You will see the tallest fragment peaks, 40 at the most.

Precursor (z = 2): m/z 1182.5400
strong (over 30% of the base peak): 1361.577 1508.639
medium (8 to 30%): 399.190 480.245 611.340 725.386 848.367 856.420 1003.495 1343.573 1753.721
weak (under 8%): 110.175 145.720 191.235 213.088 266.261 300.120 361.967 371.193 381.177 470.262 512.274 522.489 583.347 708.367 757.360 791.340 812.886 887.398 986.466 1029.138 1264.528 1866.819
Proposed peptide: VPDSVLNMFPGTEEGPEDDSTK - 90%
PTMs: none | Elemental formula: C100H154N24O40S | Calculated monoisotopic mass: 2363.0475 Da | Mass error: +7.6 ppm | Backbone bonds with an ion: 9 of 21 | Protein's organism: Homo sapiens | Precursor neutral mass: 2363.065 Da
Identified fragments: {"791.340": "y_7+", "848.367": "y_8+", "1264.528": "y_12+", "1361.577": "y_13+", "1508.639": "y_14+", "1753.721": "y_16+", "1866.819": "y_17+", "399.190": "b_4+", "611.340": "b_6+", "725.386": "b_7+", "856.420": "b_8+", "1003.495": "b_9+", "1343.573": "y_13-H2O+", "381.177": "b_4-H2O+", "480.245": "b_5-H2O+", "708.367": "b_7-NH3+", "986.466": "b_9-NH3+", "371.193": "a_4+", "583.347": "a_6+", "213.088": "int(PD)", "300.120": "int(PDS)", "512.274": "int(PDSVL)"}

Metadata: The biological material was derived from Homo sapiens. Fragmentation technique: HCD.